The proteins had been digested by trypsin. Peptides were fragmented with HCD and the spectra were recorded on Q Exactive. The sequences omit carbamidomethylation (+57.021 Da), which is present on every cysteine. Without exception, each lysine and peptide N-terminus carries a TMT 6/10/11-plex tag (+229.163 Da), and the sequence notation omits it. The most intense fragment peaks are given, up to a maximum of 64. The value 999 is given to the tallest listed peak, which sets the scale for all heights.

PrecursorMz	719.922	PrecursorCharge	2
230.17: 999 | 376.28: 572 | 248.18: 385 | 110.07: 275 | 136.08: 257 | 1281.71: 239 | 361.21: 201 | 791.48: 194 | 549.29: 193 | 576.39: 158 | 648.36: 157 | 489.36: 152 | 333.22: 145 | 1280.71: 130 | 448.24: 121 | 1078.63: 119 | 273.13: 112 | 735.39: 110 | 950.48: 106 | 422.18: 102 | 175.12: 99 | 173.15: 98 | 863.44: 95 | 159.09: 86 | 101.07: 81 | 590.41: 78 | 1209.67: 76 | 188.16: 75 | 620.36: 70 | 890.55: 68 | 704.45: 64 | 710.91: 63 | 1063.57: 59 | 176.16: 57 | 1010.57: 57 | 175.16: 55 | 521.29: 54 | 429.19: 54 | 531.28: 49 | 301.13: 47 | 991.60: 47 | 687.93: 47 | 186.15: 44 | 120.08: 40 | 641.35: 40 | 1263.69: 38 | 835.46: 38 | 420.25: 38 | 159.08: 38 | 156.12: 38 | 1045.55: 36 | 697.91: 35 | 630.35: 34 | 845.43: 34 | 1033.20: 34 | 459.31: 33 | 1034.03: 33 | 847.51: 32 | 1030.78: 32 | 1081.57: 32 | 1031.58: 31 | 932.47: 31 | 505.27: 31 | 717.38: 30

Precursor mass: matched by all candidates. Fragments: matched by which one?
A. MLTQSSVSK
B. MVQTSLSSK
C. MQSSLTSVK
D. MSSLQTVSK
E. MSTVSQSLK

Answer: E, MSTVSQSLK.

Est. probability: 99%
Annotated peaks: 101.07 is imm Q, 230.17 is intact tag, 333.22 is a1, 361.21 is b1, 376.28 is y1, 420.25 is a2, 448.24 is b2, 489.36 is y2, 521.29 is a3, 531.28 is b3-H2O, 549.29 is b3, 576.39 is y3, 620.36 is a4, 630.35 is b4-H2O, 648.36 is b4, 704.45 is y4, 710.91 is p-H2O(2+), 717.38 is b5-H2O, 735.39 is b5, 791.48 is y5, 835.46 is a6, 845.43 is b6-H2O, 863.44 is b6, 890.55 is y6, 932.47 is b7-H2O, 950.48 is b7, 991.60 is y7, 1045.55 is b8-H2O, 1063.57 is b8, 1078.63 is y8